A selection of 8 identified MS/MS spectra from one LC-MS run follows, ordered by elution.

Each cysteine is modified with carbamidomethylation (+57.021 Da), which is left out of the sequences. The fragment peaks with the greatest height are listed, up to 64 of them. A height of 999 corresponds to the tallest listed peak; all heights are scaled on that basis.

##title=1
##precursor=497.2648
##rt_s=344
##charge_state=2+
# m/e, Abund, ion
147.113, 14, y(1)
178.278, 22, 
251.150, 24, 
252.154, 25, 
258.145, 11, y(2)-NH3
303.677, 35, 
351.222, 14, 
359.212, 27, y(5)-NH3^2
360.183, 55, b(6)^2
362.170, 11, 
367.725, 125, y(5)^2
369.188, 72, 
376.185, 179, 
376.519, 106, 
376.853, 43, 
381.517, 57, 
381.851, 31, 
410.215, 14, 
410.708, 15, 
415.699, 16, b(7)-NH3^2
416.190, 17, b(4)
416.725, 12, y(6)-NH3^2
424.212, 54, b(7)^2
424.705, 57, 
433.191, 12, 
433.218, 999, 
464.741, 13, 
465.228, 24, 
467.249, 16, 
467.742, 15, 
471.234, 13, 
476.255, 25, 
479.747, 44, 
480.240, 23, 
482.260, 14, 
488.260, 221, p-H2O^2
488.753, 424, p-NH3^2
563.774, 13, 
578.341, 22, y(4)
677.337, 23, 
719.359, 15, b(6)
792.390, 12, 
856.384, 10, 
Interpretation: GSDRFRQK, fairly high
Elemental formula: C41H68N16O13 | Intensity explained: 34% | Neutral mass: 992.515 Da | Residues the ladder does not order: G1-D3, F5-R6

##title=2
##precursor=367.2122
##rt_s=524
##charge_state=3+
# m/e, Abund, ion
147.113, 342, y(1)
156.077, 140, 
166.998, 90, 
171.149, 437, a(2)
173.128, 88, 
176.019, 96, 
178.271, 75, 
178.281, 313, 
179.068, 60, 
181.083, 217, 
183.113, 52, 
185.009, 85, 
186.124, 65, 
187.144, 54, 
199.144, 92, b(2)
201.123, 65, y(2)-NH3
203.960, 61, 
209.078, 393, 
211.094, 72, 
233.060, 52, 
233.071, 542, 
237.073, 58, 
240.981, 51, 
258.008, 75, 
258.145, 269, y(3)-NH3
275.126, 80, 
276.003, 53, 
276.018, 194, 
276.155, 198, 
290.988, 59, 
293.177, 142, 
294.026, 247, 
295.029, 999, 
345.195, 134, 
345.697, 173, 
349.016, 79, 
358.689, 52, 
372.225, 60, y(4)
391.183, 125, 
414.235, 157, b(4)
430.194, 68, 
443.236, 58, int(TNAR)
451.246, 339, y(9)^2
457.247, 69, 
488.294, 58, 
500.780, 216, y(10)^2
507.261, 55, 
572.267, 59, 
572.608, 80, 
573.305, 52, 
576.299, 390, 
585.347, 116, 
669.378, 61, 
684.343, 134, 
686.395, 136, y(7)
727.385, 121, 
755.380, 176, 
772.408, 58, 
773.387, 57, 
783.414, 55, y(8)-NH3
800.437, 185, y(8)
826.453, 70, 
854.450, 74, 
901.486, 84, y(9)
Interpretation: VVTNARSPGAK, high
Elemental formula: C46H82N16O15 | Intensity explained: 27% | Neutral mass: 1098.615 Da | Residues the ladder does not order: A5-S7, P8-A10

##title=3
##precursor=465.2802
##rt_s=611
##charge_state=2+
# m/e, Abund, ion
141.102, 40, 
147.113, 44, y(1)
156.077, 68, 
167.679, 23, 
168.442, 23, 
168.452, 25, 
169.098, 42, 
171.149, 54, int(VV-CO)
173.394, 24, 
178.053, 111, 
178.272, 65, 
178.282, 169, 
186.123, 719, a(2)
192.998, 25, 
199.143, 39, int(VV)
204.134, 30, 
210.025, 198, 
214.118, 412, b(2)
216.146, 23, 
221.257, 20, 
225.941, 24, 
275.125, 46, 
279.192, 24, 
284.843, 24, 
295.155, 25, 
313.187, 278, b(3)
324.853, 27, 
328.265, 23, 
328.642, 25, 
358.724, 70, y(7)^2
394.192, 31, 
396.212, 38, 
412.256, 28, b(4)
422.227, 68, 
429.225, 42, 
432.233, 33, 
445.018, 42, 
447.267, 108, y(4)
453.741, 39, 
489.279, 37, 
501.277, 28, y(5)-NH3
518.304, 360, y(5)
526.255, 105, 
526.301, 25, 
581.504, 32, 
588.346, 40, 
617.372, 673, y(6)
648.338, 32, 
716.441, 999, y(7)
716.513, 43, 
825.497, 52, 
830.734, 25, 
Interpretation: NVVVAGRSK, high
Elemental formula: C39H72N14O12 | Intensity explained: 68% | Neutral mass: 928.546 Da | Residues the ladder does not order: N1-V2, G6-S8

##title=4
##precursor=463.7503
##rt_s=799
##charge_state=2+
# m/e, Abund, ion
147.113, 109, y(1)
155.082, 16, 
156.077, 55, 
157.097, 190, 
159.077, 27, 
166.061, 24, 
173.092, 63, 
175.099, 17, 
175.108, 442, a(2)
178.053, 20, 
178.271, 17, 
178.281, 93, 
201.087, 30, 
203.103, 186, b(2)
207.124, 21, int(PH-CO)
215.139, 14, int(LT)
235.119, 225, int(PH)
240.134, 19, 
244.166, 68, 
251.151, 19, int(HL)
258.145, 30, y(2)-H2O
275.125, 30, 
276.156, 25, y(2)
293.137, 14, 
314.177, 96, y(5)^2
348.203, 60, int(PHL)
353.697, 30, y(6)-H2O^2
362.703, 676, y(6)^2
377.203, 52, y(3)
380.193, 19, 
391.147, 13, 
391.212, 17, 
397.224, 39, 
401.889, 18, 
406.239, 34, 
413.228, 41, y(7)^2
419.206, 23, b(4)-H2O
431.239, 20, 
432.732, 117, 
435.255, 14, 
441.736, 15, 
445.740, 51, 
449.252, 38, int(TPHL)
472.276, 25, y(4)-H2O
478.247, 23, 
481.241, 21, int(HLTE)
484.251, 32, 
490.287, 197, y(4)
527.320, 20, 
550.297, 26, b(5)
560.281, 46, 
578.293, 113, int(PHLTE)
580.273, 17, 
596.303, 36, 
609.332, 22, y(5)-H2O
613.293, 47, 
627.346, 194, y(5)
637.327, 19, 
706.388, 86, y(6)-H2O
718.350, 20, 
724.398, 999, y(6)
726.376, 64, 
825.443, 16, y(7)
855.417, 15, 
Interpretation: TTPHLTEK, high
Elemental formula: C40H67N11O14 | Intensity explained: 73% | Neutral mass: 925.486 Da | Residues the ladder does not order: none

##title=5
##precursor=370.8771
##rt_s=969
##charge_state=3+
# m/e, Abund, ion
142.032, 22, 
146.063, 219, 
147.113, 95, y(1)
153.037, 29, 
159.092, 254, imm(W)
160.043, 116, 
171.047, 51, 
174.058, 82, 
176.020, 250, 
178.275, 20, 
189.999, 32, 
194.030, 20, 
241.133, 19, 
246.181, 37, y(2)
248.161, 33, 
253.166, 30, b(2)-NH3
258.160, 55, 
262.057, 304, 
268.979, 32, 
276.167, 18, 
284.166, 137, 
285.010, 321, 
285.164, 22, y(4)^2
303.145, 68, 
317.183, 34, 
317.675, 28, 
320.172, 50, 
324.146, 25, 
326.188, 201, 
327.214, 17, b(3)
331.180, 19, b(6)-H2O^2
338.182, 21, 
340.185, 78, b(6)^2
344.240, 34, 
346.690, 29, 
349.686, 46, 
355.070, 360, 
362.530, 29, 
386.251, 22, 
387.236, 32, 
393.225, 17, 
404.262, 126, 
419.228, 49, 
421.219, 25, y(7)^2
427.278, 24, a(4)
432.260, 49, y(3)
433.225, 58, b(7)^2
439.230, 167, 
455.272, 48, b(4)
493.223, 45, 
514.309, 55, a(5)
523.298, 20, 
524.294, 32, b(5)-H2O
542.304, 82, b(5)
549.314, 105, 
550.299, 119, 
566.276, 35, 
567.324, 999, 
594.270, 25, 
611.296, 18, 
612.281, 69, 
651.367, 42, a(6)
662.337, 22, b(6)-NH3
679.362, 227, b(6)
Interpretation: LRGQSHWVK, high
Elemental formula: C50H79N17O12 | Intensity explained: 21% | Neutral mass: 1109.609 Da | Residues the ladder does not order: L1-R2

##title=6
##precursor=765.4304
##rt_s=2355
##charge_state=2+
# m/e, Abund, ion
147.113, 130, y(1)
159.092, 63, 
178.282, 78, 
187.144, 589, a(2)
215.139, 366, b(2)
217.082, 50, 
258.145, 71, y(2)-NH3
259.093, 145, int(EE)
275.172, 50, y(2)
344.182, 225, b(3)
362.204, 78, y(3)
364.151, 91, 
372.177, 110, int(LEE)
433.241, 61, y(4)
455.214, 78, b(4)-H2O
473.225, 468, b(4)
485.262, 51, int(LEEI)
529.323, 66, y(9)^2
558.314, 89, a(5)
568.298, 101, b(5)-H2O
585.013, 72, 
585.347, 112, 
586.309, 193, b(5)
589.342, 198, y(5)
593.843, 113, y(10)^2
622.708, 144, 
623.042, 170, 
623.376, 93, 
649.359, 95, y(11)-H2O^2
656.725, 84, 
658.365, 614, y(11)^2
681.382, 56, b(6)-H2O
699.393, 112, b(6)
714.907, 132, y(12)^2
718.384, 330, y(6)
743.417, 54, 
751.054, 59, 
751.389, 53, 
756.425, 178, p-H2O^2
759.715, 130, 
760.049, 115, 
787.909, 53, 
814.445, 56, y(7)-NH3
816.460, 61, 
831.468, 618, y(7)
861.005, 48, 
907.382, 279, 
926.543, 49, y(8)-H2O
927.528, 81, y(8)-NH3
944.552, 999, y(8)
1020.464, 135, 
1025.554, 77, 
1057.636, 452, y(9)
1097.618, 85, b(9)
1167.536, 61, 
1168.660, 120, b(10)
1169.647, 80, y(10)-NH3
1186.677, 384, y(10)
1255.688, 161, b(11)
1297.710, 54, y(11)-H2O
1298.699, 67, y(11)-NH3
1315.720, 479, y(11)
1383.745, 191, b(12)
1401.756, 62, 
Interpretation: TLEEILLERASQK, high
Elemental formula: C66H116N18O23 | Intensity explained: 80% | Neutral mass: 1528.846 Da | Residues the ladder does not order: none

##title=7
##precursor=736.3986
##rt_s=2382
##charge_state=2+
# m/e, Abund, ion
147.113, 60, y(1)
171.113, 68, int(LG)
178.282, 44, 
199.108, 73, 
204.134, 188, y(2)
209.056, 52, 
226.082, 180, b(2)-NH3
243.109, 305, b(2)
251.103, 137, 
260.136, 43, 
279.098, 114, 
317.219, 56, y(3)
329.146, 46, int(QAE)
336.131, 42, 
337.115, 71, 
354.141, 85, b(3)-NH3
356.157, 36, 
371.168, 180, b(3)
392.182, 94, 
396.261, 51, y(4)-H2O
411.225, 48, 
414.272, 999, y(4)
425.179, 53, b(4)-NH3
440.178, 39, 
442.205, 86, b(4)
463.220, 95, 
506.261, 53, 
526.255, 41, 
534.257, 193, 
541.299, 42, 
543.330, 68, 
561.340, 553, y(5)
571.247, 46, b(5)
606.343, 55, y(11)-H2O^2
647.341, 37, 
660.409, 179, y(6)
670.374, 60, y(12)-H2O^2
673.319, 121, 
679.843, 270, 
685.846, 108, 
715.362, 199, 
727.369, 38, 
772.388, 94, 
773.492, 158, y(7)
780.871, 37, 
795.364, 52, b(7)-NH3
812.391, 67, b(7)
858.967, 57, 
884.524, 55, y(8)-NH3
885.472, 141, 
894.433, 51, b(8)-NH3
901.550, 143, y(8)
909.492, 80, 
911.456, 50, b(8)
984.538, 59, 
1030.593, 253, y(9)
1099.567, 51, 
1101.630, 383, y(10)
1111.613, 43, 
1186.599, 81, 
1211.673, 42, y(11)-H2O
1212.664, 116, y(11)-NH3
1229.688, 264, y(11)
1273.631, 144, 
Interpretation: NQQAEQLVFPLGK, high
Elemental formula: C66H106N18O20 | Intensity explained: 63% | Neutral mass: 1470.783 Da | Residues the ladder does not order: N1-Q2
Apparently also in the isolation window: TPSSDVLVFDYTK (2+, m/z 736.37): 199.11 = b(2), 411.23 = y(3), 673.32 = y(5), 772.39 = y(6), 885.47 = y(7), 984.54 = y(8), 1099.57 = y(9), 1186.60 = y(10), 1273.63 = y(11)

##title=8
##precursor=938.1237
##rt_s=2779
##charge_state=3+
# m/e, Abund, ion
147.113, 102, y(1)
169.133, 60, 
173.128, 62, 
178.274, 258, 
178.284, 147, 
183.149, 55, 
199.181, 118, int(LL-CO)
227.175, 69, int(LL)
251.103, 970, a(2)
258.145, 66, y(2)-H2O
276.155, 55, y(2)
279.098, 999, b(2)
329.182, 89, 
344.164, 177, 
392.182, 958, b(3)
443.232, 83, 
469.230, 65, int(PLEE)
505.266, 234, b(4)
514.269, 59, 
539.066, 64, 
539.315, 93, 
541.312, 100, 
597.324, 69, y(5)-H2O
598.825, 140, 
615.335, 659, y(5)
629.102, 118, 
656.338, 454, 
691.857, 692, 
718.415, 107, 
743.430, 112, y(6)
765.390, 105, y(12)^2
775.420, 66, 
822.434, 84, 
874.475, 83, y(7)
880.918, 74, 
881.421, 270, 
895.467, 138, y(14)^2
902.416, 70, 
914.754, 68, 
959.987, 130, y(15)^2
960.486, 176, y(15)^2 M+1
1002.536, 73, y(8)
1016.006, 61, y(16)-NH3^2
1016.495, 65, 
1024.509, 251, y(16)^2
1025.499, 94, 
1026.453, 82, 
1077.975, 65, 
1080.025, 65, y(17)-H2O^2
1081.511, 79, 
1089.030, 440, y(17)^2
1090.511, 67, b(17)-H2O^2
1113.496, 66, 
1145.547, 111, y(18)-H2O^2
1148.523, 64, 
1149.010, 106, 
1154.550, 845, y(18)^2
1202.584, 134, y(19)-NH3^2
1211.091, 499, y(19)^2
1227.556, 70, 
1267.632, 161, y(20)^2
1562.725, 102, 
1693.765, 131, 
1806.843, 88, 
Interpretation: DYLLMEEEFIRNQEQMKPLEEK, high
Elemental formula: C123H194N30O41S2 | Intensity explained: 64% | Neutral mass: 2811.349 Da | Residues the ladder does not order: D1-Y2, F9-I10, R11-E14, P18-E20

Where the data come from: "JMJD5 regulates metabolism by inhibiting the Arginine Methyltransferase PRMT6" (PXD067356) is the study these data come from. Species listed for the study: Homo sapiens and Mus musculus. The sample: genotype: JMJD5 catalytically dead mutant. Protease: trypsin. MS instrument: Orbitrap Fusion Lumos | fragmentation: HCD.